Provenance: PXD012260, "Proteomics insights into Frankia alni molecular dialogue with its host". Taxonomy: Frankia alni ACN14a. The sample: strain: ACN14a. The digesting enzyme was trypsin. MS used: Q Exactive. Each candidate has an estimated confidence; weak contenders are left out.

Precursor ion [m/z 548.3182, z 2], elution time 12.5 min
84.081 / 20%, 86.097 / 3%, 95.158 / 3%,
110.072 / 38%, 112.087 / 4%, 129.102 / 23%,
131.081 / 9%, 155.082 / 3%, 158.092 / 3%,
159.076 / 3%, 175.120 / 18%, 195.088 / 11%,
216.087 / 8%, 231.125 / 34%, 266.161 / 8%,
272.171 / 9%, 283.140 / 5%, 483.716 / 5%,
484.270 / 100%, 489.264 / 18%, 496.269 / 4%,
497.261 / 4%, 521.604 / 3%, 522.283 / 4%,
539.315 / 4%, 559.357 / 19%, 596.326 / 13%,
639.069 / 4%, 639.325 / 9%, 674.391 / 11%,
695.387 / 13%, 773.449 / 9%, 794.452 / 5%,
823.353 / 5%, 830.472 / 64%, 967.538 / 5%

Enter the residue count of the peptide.
Peptide length = 10 residues.

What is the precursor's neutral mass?
With 1.00728 as the proton mass, (m/z − 1.00728) × 2 = 1094.622 Da.

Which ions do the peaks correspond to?
175.120 -> y(1), 559.357 -> y(5), 674.391 -> y(6), 773.449 -> y(7), 830.472 -> y(8), 967.538 -> y(9), 484.270 -> y(9)++, 266.161 -> b(2), 158.092 -> y(1)-NH3, 539.315 -> precursor-H2O++, 195.088 -> HG internal, 84.081 -> immonium K-NH3, 86.097 -> immonium L/I, 110.072 -> immonium H, 112.087 -> immonium R-NH3

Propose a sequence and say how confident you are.
KHGVDTAIVR
Probability correct: 99%